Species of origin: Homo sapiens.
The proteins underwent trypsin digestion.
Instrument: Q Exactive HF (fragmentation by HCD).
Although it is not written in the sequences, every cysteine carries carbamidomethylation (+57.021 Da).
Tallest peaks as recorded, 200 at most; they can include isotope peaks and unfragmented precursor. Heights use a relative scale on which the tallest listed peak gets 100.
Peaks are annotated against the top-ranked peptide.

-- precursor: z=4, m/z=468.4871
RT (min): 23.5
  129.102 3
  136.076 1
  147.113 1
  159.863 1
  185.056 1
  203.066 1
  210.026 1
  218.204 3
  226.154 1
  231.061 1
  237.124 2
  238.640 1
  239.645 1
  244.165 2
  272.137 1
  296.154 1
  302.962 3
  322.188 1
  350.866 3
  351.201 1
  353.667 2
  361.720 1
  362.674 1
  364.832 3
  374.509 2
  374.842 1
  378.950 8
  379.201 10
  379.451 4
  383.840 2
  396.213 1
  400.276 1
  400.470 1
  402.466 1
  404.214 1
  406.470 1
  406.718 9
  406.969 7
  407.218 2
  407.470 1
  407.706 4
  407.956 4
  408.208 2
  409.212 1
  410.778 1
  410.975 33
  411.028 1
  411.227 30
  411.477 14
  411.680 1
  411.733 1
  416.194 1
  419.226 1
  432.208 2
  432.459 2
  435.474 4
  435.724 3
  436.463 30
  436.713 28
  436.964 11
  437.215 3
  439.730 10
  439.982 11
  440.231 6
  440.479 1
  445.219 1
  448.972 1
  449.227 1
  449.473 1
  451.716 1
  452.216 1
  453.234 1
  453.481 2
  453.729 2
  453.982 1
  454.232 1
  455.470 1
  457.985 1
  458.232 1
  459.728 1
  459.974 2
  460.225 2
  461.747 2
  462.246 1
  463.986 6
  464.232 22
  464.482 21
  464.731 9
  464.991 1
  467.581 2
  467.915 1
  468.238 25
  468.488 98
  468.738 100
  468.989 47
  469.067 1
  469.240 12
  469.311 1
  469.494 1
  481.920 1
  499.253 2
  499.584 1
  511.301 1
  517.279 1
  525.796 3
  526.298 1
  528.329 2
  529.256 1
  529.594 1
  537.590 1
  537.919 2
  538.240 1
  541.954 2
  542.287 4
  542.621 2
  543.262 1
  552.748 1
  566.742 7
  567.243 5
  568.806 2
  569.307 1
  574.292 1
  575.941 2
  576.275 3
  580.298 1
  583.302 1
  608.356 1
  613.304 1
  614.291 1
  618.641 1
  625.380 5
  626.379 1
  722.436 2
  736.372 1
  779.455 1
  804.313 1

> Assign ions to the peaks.
- precursor^4+ 13C, 468.738
- precursor^4+, 468.488
- precursor^4+ 13C2, 468.989
- y13^4+, 410.975
- y13^4+ 13C, 411.227
- precursor-17^4+, 464.232
- precursor-17^4+ 13C, 464.482
- y13^4+ 13C2, 411.477
- precursor^4+ 13C3, 469.240
- y14^4+ 13C, 439.982
- y14^4+, 439.730
- precursor-17^4+ 13C2, 464.731
- b9-17^2+, 566.742
- precursor-18^4+, 463.986
- y14^4+ 13C2, 440.231
- b9-17^2+ 13C, 567.243
- y5, 625.380
- y9^3+, 350.866
- y9^2+, 525.796
- y1-18, 129.102
- b8^3+, 364.832
- y2, 244.165
- b9^3+, 383.840
- b5^2+, 353.667
- y4, 528.329
- y6, 722.436
- y9^3+ 13C, 351.201
- imm. Y, 136.076
- b13^3+, 543.262
- b10^3+, 416.194
- b2, 231.061
- y5-17, 608.356
- a2, 203.066
- y9^2+ 13C, 526.298
- y10^2+, 583.302
- y6^2+, 361.720
- y14^4+ 13C3, 440.479
- y9-17^2+, 517.279
- y7, 779.455
- b8-17^2+, 538.240
- y4-17, 511.301
- y5 13C, 626.379
- y2-18, 226.154
- y1, 147.113

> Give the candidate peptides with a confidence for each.
#1 DDYRRDDRGPPQRPK: very high